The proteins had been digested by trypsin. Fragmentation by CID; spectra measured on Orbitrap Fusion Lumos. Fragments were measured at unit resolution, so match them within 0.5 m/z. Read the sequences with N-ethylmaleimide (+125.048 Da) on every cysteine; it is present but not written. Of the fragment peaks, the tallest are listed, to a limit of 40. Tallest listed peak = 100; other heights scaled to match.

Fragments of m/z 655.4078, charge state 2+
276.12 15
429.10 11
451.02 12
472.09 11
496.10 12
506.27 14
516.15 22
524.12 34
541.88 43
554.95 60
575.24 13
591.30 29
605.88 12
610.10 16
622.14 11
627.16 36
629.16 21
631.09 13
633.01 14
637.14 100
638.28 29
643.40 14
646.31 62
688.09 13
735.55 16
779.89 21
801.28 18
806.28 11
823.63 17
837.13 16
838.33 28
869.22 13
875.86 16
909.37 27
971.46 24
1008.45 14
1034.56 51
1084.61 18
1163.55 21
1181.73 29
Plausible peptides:
1. KPLGLLIALDEK, confident, 99%
Mods: none | Elemental formula: C61H108N14O17 | Matched intensity: 32% | Taxon: Mus musculus | Neutral mass: 1308.801 Da | Residues whose order the peaks leave open: G4-L5, A8-D10
Ions assigned: parent-H2O++ 646.31 | b10 1034.56 | y11 1181.73 | y11++ 591.30 | y9 971.46 | b11 1163.55 | y7 801.28 | y10 1084.61 | b7 735.55 | y2 276.12 | y5 575.24 | y6 688.09